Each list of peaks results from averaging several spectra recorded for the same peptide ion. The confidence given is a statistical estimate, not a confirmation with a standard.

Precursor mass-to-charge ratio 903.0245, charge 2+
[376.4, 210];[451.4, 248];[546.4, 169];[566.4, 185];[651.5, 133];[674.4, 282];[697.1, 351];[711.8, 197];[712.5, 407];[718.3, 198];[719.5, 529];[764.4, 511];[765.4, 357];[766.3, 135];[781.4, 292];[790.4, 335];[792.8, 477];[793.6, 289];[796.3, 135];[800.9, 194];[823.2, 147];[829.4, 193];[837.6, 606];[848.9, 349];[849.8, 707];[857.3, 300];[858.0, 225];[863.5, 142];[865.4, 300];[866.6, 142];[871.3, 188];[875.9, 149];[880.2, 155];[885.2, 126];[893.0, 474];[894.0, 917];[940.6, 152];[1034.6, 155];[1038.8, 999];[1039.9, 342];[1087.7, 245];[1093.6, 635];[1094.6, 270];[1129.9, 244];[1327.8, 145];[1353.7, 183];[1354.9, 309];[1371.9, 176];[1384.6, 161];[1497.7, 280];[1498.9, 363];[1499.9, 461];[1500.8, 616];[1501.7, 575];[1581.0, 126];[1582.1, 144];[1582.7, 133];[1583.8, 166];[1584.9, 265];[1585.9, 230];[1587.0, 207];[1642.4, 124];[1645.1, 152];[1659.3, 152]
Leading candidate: (+304.21)-ATLQFLDNFK(+304.21)
Assignment confidence: good, 95%
Also possible: n/a
Bond coverage: 5 of 9
Organism: Arabidopsis thaliana
What each peak is: prec-H2O(2+) (894.0); b_7 (1093.6); y_3 (712.5); b_9 (1354.9); b_5 (865.4); b_7 M+1 (1094.6); y_1 (451.4); y_6 (1087.7); b_1 (376.4); b_4 (718.3); y_5 (940.6); b_5 M+1 (866.6)

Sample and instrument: Taxon: Arabidopsis thaliana. Note that fragmentation was by CID. Expect fragment mass errors of up to 0.5 m/z.